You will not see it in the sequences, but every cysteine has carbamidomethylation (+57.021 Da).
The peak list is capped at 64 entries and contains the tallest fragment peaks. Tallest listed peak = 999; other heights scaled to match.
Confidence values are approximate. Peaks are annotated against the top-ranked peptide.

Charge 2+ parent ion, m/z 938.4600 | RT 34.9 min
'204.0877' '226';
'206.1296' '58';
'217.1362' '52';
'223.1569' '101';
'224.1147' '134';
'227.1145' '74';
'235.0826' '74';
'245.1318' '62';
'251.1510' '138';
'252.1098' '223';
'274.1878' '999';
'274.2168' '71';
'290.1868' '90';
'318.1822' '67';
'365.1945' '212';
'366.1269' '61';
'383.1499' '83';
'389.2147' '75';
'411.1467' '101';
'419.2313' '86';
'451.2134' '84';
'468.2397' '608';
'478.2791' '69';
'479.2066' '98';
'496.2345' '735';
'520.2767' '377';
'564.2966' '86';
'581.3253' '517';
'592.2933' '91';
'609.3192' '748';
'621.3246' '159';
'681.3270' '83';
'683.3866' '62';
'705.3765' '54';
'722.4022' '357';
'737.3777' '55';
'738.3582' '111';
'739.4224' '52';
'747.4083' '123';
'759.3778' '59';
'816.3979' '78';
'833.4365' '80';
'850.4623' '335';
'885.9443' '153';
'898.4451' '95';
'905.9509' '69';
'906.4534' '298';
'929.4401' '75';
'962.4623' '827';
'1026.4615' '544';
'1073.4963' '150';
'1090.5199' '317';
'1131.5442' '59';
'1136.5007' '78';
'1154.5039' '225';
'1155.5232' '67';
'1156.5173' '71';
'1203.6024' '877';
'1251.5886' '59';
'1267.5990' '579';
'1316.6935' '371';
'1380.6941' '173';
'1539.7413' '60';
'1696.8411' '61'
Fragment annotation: y2 (274.1878), y3 (389.2147), y5 (681.3270), y8 (1026.4615), y10 (1267.5990), y11 (1380.6941), y12²⁺ (759.3778), y13²⁺ (816.3979), b2 (245.1318), b4 (496.2345), b5 (609.3192), b6 (722.4022), b7 (850.4623), y8-CH4SO (962.4623), y9-CH4SO (1090.5199), y9-H2O (1136.5007), y10-CH4SO (1203.6024), y11-CH4SO (1316.6935), b4-NH3 (479.2066), b5-NH3 (592.2933), b6-NH3 (705.3765), b7-NH3 (833.4365), a2 (217.1362), a4 (468.2397), a5 (581.3253), int. HI-CO (223.1569), int. NH-CO (224.1147), int. HI (251.1510), int. NH (252.1098), int. NHI (365.1945), int. MNH (383.1499), int. NHIL (478.2791)
Sequences that fit:
  LMNHILQPTM(ox)YEDVR [almost certain]
Chemical formula: C81H130N22O25S2
Calculated mass: 1874.9019 Da
Intensity explained: 74%
Bond coverage: 9 of 14
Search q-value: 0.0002
Neutral mass: 1874.905 Da

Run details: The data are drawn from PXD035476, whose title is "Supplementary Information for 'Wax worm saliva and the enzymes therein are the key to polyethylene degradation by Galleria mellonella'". The sample comes from Galleria mellonella. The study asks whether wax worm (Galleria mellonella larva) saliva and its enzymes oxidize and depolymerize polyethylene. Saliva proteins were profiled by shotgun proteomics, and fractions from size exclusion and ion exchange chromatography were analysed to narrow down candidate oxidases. Sample conditions: material: saliva; time: larva; medium: beeswax. Digestion of the proteins employed trypsin. The instrument in this experiment was Q Exactive HF.